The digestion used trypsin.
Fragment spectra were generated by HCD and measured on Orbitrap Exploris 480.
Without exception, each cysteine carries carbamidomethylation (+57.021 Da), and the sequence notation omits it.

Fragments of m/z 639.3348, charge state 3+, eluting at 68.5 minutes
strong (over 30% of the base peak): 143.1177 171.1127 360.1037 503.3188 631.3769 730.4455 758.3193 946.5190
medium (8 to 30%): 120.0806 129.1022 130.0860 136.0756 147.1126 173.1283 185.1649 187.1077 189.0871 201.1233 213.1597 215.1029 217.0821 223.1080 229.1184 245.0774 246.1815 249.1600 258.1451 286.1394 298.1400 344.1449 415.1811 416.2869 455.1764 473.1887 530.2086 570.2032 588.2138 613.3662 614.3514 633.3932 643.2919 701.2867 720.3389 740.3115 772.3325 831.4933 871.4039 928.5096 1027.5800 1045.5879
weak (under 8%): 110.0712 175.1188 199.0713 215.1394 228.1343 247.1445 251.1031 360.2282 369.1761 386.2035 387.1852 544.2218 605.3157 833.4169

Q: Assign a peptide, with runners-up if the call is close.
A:
1. AVDEDLDLVDTVQSGLVK (confidence 0.99)

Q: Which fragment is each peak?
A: 147.1126 y1+ +K, 246.1815 y2+ +V, 416.2869 y4+ +GL, 503.3188 y5+ +S, 631.3769 y6+ +Q, 730.4455 y7+ +V, 831.4933 y8+ +T, 946.5190 y9+ +D, 1045.5879 y10+ +V, 171.1127 b2+ +AV, 286.1394 b3+ +D, 415.1811 b4+ +E, 530.2086 b5+ +D, 643.2919 b6+ +L, 758.3193 b7+ +D, 871.4039 b8+ +L, 129.1022 y1-H2O+, 130.0860 y1-NH3+, 613.3662 y6-H2O+, 614.3514 y6-NH3+, 928.5096 y9-H2O+, 1027.5800 y10-H2O+, 740.3115 b7-H2O+, 143.1177 a2+, 258.1451 a3+, 387.1852 a4+, 173.1283 internal TV-CO, 185.1649 internal LV-CO, 187.1077 internal VD-CO, 189.0871 internal DT-CO, 199.0713 internal DT-H2O, 201.1233 internal TV, 213.1597 internal LV, 215.1029 internal VD, 217.0821 internal DT, 228.1343 internal VQ, 229.1184 internal DL, 245.0774 internal DE, 344.1449 internal VDE, 360.1037 internal DED, 386.2035 internal QSGL, 473.1887 internal DEDL

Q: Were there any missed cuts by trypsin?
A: The peptide contains none.

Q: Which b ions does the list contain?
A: b2, b3, b4, b5, b6, b7 and b8.

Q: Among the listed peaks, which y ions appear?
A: y1, y2, y4, y5, y6, y7, y8, y9 and y10.

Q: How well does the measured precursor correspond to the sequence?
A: The calculated m/z is 639.3335, so the error is +2.1 ppm.